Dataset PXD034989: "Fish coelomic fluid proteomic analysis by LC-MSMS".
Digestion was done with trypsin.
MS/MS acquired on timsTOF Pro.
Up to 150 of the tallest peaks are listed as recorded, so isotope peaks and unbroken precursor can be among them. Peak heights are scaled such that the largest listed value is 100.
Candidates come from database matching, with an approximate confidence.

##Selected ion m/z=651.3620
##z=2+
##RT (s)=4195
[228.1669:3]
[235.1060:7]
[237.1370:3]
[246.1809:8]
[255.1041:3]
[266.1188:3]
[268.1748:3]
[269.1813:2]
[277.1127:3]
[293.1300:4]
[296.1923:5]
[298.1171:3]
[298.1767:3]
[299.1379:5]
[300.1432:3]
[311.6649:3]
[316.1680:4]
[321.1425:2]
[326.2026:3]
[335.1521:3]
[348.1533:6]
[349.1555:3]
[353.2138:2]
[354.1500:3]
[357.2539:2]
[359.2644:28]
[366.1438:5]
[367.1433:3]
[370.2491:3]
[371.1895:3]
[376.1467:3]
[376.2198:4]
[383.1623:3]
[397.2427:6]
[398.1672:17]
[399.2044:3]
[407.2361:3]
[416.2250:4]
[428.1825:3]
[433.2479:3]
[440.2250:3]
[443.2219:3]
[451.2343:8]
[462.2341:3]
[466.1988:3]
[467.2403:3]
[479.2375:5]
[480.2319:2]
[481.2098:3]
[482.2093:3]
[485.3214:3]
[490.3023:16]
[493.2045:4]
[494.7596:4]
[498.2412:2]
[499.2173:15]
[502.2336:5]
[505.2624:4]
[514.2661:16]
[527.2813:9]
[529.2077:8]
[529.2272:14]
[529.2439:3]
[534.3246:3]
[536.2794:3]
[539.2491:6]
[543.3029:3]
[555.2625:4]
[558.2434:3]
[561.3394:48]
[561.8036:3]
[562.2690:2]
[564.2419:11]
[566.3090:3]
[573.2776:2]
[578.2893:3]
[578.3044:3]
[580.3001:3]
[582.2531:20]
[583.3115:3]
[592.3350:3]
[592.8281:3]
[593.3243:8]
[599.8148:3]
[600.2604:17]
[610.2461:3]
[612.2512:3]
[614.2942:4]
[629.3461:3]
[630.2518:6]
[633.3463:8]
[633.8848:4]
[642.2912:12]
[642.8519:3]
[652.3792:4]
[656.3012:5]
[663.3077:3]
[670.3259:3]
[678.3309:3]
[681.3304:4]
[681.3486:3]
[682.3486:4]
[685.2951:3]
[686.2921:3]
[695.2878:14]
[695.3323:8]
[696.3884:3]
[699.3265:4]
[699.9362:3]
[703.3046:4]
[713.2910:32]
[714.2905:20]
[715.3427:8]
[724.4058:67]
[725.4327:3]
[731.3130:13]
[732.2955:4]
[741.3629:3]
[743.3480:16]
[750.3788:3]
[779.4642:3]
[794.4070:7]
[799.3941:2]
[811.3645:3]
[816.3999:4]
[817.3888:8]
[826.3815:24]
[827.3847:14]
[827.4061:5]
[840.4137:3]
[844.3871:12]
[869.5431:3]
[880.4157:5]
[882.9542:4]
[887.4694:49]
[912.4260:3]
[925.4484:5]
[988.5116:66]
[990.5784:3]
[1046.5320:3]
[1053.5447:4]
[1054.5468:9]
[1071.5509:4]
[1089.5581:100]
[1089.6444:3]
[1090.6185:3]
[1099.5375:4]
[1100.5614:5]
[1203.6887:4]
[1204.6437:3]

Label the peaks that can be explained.
1089.5581	y9
724.4058	y6
988.5116	y8
887.4694	y7
561.3394	y5
359.2644	y3
398.1672	int. YYA
490.3023	y4
499.2173	int. TYYA
529.2272	int. TTYY
529.2077	int. YYAM
246.1809	y2
235.1060	int. YA
794.4070	b7-18
397.2427	b4-18
296.1923	b3-18
925.4484	b8-18
366.1438	int. YAM
316.1680	int. AML
1071.5509	y9-18
494.7596	y8^2
642.8519	parent-17^2
536.2794	y9-18^2
428.1825	int. TYY

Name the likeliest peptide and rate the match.
VLTTYYAMLVK, probability 99%